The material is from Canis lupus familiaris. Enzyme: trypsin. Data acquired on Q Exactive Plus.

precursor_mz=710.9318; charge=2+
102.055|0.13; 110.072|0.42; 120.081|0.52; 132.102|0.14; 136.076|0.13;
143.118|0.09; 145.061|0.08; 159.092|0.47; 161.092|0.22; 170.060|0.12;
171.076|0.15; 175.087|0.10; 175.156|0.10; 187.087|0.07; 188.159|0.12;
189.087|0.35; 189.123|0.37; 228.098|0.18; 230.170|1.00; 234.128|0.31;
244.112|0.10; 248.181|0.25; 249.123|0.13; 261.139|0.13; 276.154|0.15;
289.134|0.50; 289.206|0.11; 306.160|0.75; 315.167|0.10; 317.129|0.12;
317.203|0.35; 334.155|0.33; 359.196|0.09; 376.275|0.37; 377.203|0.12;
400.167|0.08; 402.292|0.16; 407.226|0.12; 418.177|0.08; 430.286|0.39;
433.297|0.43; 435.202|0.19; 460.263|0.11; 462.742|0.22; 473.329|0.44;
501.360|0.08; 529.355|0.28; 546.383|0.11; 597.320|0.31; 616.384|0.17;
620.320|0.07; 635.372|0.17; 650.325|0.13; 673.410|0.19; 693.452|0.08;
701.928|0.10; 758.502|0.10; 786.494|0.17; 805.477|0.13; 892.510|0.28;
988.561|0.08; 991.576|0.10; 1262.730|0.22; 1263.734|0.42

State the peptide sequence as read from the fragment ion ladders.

The neutral mass is 1419.849 Da for the 2+ precursor at m/z 710.9318.

y-ion series, C-terminus onward, starting at 19.018 (water plus a proton):
y1 376.275: +357.257 = K(+229.16)
y2 433.297: +57.022 = G
y 635.372: +202.075 = a gap that fits A + M, or D + S (order open)
y 805.477: +170.105 = a gap that fits A + V, or G + L/I (order open)
y 892.510: +87.033 = S
y 991.576: +99.066 = V
The whole peptide (MH+) lies 429.28 above the last y ion, matching a gap that fits L/I + S, or T + V, after taking off the terminal +229.16 (order open)

The b-ion series, read from the N-terminus, with a start of 1.007 (one proton):
b1 317.203: +316.196 = S with the terminal +229.16
b2 430.286: +113.083 = L/I
b3 529.355: +99.069 = V
b4 616.384: +87.029 = S
b5 673.410: +57.026 = G
b6 786.494: +113.084 = L/I
b 988.561: +202.067 = a gap that fits A + M, or D + S (order open)
Gap from the last b ion to MH+ - H2O: 414.28 = a gap that fits G + K(+229.16) (order open)

That gives (+229.16)-SLVSGL[gap 202.067]GK(+229.16); these steps do not settle the rest. Any L could be I.

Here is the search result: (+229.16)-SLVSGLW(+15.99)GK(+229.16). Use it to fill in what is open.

The gap of 202.067 is W(+15.99), calculated 202.074.
Peptide mass: 1419.849 Da (calculated).

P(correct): 90%
What each peak is: {"whole tag": 230.170, "immonium W": 159.092, "y2": 433.297, "b2": 430.286, "y1": 376.275, "b1": 317.203, "y6": 892.510, "b3": 529.355, "b5": 673.410, "b4": 616.384, "y3": 635.372, "b6": 786.494, "a2": 402.292, "y5": 805.477, "a1": 289.206, "a6": 758.502, "y7": 991.576, "parent-H2O++": 701.928, "b7": 988.561, "a3": 501.360}